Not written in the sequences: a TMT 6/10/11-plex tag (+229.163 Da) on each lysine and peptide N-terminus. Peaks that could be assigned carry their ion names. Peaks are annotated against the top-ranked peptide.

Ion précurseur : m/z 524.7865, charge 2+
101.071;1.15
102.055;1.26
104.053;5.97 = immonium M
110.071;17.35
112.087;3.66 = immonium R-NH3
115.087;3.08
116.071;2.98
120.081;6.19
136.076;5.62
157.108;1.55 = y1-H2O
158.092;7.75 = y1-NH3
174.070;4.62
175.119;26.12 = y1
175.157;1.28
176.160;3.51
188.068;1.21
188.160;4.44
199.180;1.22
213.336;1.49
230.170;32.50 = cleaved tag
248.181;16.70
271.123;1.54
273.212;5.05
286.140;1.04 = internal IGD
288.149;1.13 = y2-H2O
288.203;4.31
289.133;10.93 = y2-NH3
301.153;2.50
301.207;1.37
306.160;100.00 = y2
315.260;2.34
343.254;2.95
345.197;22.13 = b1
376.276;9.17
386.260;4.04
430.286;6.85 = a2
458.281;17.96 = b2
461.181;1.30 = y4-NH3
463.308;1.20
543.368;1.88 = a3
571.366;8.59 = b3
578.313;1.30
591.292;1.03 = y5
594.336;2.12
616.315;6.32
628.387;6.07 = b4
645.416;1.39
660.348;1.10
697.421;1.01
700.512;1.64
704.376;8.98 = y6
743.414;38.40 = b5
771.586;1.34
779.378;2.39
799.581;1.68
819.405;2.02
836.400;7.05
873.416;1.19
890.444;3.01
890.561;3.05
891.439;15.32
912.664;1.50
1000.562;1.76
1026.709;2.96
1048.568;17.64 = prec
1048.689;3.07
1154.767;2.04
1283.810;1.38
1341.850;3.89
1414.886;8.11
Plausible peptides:
1) DLIGDMR - probable, 95%
Elemental formula: C41[13C]4H78N11[15N]O14S
Precursor error: -0.1 ppm
Share of listed intensity explained: 64%
Backbone bonds with an ion: 6 of 6
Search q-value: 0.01
Taxon: Homo sapiens
Precursor neutral mass: 1047.558 Da

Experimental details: The sample under study is from Homo sapiens. Enzyme used for proteolysis: trypsin. These spectra were measured on Q Exactive HF-X. Note that fragments of known charge are reported as if singly charged.